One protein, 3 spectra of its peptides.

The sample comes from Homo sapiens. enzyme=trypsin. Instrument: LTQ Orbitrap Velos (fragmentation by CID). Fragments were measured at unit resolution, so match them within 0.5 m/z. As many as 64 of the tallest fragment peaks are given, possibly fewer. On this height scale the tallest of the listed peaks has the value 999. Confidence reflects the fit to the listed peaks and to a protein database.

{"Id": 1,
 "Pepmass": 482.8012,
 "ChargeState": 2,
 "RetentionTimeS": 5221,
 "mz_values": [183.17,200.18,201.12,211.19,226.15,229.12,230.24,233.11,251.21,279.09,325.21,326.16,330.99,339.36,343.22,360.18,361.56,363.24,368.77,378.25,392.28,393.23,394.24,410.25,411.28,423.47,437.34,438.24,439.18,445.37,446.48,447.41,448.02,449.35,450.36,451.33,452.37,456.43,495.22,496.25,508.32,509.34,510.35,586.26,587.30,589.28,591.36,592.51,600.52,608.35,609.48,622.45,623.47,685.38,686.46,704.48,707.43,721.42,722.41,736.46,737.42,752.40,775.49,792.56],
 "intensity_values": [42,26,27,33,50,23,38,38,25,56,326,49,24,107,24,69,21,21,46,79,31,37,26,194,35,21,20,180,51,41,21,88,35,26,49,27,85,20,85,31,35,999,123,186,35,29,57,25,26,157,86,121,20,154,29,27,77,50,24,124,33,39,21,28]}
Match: EVNLGLLAK(+8) (firm)
Fragment annotation: 509.34 -> y5, 325.21 -> b3-H2O, 438.24 -> b4-H2O, 608.35 -> b6-H2O, 736.46 -> y7, 510.35 -> y5+i, 622.45 -> y6, 339.36 -> y3, 495.22 -> b5-H2O, 452.37 -> y4, 721.42 -> b7-H2O, 226.15 -> y2, 211.19 -> b2-H2O, 737.42 -> y7+i, 792.56 -> b8-H2O, 201.12 -> a2, 343.22 -> b3, 229.12 -> b2, 623.47 -> y6+i, 456.43 -> b4

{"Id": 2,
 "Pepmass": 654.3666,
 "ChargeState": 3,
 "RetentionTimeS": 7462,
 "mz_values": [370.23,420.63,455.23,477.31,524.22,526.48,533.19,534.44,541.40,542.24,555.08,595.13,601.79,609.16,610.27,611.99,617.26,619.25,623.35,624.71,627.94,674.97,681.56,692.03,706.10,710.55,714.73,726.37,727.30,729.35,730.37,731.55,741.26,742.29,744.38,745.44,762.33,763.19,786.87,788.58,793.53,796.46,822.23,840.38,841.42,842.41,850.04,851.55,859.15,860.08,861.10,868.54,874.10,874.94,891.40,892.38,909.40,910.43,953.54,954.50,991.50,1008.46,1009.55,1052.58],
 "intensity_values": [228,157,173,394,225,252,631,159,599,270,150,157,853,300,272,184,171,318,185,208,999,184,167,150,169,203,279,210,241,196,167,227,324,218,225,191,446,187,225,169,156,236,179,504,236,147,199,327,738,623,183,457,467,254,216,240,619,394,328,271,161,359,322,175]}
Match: IIDTVAQVIVFQTYTNK(+8) (firm)
Fragment annotation: 533.19 -> y4, 909.40 -> y7, 840.38 -> b8, 762.33 -> y6, 477.31 -> b9^2, 910.43 -> y7+i, 1008.46 -> y8, 953.54 -> b9, 741.26 -> b7, 892.38 -> y7-NH3, 796.46 -> b14^2, 841.42 -> b8+i, 370.23 -> y3, 524.22 -> b5-H2O, 891.40 -> y7-H2O, 710.55 -> y12^2, 763.19 -> y6+i, 674.97 -> y11^2, 1052.58 -> b10, 455.23 -> y7^2, 617.26 -> y5-NH3, 420.63 -> b8^2

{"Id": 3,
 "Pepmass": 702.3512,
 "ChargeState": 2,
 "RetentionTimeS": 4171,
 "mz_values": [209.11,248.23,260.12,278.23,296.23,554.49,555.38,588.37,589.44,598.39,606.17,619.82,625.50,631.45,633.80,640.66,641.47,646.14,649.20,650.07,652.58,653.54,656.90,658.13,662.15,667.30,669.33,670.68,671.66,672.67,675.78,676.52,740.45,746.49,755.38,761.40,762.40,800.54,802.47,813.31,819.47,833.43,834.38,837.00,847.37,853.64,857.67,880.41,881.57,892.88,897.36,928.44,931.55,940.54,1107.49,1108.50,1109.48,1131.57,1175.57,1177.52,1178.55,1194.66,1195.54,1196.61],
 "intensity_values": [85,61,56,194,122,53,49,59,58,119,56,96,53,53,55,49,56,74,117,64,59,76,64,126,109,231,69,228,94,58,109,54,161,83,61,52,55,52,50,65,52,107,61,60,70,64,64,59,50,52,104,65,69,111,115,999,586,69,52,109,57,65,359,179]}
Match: AHSPASLSFASYR(+10) (firm)
Fragment annotation: 1108.50 -> y10, 1109.48 -> y10+i, 1195.54 -> y11, 667.30 -> y12^2, 278.23 -> b3-H2O, 1196.61 -> y11+i, 740.45 -> y6, 658.13 -> y12-H2O^2, 296.23 -> b3, 598.39 -> y11^2, 940.54 -> y8, 209.11 -> b2, 853.64 -> y7, 880.41 -> b9-H2O

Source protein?
Protein mono-ADP-ribosyltransferase PARP4 (PARP4, Q9UKK3).